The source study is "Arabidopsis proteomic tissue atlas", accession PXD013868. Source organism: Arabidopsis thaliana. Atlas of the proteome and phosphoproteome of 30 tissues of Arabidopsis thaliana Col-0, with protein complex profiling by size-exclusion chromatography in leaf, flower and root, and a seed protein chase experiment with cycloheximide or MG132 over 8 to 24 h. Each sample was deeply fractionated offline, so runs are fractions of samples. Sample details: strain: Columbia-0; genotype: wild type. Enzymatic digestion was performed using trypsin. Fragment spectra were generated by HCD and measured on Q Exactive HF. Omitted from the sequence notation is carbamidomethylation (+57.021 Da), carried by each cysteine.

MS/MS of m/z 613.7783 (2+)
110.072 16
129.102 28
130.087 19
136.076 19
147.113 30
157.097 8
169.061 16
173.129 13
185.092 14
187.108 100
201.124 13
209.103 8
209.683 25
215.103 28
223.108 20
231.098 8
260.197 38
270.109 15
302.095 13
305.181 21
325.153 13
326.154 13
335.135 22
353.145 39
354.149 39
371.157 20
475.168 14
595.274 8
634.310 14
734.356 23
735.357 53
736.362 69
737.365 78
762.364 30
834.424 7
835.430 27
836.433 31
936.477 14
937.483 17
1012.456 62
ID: DVSYNDEVTGK
How sure: 0.90
PTMs: none
Formula: C51H79N13O22
Matched intensity: 32%
Observed mass: 1225.542 Da
Interpreted peaks:
187.108 → a2+
1012.456 → y9+
147.113 → y1+
762.364 → y7+
215.103 → b2+
129.102 → y1-H2O+
305.181 → y3+
136.076 → imm Y
130.087 → y1-NH3+